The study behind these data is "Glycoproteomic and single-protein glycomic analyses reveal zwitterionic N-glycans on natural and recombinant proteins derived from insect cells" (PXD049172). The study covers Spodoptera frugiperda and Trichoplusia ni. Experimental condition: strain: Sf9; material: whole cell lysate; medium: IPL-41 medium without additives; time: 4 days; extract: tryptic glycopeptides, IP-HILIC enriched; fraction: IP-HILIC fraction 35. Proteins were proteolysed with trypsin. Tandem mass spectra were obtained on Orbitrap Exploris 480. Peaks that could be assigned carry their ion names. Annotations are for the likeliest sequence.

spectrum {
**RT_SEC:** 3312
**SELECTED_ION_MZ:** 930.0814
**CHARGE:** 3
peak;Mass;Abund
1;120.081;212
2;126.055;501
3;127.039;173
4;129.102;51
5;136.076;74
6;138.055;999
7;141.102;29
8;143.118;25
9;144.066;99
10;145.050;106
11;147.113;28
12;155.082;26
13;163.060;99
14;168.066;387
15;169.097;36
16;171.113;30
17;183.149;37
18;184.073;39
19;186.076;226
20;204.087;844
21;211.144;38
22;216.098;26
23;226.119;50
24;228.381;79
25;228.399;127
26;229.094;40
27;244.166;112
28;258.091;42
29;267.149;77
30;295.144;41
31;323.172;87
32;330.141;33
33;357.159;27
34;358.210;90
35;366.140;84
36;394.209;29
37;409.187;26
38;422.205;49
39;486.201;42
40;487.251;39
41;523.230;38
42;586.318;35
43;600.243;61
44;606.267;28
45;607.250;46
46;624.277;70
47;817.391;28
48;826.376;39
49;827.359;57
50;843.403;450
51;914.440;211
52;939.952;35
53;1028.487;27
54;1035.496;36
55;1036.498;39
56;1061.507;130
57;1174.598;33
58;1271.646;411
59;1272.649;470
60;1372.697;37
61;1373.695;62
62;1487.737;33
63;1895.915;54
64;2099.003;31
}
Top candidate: no reliable match